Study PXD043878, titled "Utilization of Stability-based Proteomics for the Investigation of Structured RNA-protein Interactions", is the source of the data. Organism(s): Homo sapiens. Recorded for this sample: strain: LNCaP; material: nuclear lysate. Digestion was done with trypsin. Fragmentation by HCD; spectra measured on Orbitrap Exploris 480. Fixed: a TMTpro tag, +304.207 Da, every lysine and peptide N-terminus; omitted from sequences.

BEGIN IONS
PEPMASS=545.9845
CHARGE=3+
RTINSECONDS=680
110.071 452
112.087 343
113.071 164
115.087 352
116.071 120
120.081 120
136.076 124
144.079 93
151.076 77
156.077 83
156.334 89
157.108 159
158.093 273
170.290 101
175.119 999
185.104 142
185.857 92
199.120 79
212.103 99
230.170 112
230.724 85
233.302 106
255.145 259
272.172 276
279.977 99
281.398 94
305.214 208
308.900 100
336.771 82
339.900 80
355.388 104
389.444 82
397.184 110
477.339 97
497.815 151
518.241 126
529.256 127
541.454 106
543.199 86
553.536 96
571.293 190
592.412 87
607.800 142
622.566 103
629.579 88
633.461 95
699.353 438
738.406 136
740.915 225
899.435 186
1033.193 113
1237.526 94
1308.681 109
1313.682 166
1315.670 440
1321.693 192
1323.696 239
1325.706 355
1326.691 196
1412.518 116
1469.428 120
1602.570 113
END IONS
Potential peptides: {"KAEGAPNQGR": 0.99}
Modified residues: only the fixed ones; Theoretical neutral mass: 1634.9349 Da; Matched intensity: 29%; Cleavages seen: 5 of 9; Species: Homo sapiens; Neutral mass: 1634.932 Da; Stretches of unproven order: A2-E3, P6-G9
Fragment matches:
immonium R-NH3	112.087
y1-H2O	157.108
y1-NH3	158.093
y1	175.119
intact tag	305.214
PNQG internal	397.184
b4^2	497.815
y5	571.293
y7	699.353
y9	899.435